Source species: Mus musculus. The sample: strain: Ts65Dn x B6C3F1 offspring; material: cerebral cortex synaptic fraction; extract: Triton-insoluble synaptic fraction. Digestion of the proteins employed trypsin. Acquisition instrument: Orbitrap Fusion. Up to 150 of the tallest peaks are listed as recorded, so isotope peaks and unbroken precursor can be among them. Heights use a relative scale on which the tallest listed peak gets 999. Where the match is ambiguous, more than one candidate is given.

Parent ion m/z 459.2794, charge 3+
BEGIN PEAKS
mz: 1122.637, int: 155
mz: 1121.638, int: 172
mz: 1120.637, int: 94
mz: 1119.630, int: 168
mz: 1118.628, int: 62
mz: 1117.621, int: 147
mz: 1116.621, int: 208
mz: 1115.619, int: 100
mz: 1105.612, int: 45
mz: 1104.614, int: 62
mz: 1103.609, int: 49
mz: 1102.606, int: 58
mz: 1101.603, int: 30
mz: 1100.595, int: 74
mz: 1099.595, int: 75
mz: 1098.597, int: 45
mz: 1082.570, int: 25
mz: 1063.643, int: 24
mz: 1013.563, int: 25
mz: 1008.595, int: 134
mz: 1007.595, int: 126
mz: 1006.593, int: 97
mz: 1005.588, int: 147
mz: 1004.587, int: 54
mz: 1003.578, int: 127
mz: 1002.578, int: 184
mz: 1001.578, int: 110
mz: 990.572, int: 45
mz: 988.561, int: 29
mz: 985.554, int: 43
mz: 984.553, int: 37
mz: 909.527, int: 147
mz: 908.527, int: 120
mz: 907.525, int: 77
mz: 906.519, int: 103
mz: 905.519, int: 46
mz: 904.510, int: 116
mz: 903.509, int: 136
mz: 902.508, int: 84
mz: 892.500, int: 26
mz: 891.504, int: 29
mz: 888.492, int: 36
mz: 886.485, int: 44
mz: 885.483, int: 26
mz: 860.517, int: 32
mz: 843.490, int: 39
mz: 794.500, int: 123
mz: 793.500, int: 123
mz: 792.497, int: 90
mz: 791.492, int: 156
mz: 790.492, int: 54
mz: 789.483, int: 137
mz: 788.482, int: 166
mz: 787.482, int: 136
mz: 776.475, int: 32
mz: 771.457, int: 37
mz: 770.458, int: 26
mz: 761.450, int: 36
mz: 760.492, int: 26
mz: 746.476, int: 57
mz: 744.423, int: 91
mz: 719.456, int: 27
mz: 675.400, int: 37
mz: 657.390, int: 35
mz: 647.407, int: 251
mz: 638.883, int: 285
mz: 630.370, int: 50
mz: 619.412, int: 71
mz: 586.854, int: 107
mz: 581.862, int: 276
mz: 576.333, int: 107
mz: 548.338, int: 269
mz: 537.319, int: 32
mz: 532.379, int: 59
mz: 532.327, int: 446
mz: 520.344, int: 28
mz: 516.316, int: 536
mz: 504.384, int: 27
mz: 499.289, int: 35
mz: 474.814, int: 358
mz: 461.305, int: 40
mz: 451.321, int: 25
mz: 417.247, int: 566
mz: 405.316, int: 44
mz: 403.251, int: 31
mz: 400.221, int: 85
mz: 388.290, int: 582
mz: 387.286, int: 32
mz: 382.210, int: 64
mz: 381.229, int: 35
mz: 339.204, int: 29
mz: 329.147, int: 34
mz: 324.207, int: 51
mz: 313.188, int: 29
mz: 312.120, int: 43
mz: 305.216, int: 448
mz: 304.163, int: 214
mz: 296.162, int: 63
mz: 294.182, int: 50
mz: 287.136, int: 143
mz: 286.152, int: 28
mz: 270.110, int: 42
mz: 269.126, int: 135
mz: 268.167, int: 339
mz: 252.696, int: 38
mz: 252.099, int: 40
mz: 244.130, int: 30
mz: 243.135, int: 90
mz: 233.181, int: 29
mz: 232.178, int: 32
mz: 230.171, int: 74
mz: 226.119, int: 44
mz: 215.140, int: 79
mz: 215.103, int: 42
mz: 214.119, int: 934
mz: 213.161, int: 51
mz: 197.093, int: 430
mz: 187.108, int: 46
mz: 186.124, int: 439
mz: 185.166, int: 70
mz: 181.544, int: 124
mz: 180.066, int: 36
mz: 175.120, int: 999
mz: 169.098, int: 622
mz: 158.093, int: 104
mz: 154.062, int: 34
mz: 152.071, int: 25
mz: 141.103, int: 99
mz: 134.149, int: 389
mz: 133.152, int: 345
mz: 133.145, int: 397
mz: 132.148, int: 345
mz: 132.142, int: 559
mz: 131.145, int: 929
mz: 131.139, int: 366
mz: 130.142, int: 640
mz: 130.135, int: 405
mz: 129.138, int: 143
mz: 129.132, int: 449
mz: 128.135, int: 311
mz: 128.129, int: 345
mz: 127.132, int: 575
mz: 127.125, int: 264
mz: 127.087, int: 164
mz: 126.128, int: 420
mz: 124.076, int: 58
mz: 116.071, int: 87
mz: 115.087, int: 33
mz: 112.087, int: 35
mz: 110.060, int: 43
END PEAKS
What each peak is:
112.087 → imm(R-NH3)
126.128 → reporter
127.125 → reporter
127.132 → reporter
128.129 → reporter
128.135 → reporter
129.132 → reporter
129.138 → reporter
130.135 → reporter
130.142 → reporter
131.139 → reporter
131.145 → reporter
132.142 → reporter
132.148 → reporter
133.145 → reporter
133.152 → reporter
134.149 → reporter
158.093 → y1-NH3
175.120 → y1
185.166 → internal-VL-CO
186.124 → a2
187.108 → internal-VD-CO
197.093 → b2-NH3
213.161 → internal-VL
214.119 → b2
215.103 → internal-VD
215.140 → internal-LE-CO
243.135 → internal-LE
286.152 → y2-H2O
287.136 → y2-NH3
296.162 → b3-NH3
304.163 → y2
305.216 → whole tag
313.188 → b3
329.147 → internal-NVD
400.221 → y3-NH3
417.247 → y3
474.814 → y5^2+
499.289 → y4-NH3
504.384 → internal-K[TMTpro]V-CO
516.316 → y4
520.344 → internal-DK[TMTpro]-CO
532.327 → y6^2+
532.379 → internal-K[TMTpro]V
548.338 → internal-DK[TMTpro]
581.862 → y7^2+
630.370 → y8-NH3^2+
638.883 → y8^2+
647.407 → internal-VDK[TMTpro]
746.476 → internal-VDK[TMTpro]V
760.492 → internal-DK[TMTpro]VL
761.450 → internal-NVDK[TMTpro]
843.490 → b5-NH3
860.517 → b5
1063.643 → y6
Sequence: VNVDK[TMTpro]VLER (0.99)
Calculated monoisotopic mass: 1374.8156 Da | Precursor mass error: +0.6 ppm | Intensity explained: 63% | Cleavages seen: 8 of 8 | Observed mass: 1374.816 Da | Residues the ladder does not order: none